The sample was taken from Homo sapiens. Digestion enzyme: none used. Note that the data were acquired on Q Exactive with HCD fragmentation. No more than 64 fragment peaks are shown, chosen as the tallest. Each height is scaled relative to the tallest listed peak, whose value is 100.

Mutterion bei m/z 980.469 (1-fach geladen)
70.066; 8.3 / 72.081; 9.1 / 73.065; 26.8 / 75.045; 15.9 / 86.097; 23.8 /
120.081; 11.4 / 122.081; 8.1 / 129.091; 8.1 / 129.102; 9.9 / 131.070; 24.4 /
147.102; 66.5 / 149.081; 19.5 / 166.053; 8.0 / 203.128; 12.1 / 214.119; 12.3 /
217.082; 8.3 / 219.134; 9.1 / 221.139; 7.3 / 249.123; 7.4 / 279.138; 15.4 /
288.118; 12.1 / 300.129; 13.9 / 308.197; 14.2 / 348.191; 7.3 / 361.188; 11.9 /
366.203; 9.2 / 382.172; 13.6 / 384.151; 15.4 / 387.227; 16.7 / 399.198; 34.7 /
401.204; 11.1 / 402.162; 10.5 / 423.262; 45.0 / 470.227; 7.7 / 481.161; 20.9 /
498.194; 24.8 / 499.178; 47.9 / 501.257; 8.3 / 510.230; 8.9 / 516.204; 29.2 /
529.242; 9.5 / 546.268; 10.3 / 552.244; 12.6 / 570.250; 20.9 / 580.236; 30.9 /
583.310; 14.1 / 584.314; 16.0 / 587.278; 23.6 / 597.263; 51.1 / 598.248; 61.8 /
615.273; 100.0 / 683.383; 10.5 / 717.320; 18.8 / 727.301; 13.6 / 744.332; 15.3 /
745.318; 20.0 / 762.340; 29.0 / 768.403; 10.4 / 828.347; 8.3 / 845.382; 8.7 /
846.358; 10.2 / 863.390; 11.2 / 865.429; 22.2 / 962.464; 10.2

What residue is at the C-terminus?
Valine, V.

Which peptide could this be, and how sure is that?
- SEGGANVFTV | high

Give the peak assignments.
- immonium V, 72.081
- immonium F, 120.081
- internal NV, 214.119
- b2, 217.082
- y2, 219.134
- internal FT, 249.123
- internal GGAN, 300.129
- y3-H2O, 348.191
- internal NVF, 361.188
- y3, 366.203
- b5-H2O, 384.151
- b5, 402.162
- b6-H2O, 498.194
- b6-NH3, 499.178
- b6, 516.204
- a7, 587.278
- b7-H2O, 597.263
- b7-NH3, 598.248
- b7, 615.273
- b8-H2O, 744.332
- b8-NH3, 745.318
- b8, 762.340
- b9-H2O, 845.382
- b9-NH3, 846.358
- b9, 863.390
- prec-H2O, 962.464

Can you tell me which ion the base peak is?
The peak at m/z 615.273 is assigned to b7, which represents the first 7 residues (SEGGANV), charge 1+.

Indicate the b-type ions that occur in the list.
b2, b5, b6, b7, b8 and b9.

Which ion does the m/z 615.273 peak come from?
m/z 615.273 represents b7, namely the first 7 residues (SEGGANV), charge 1+.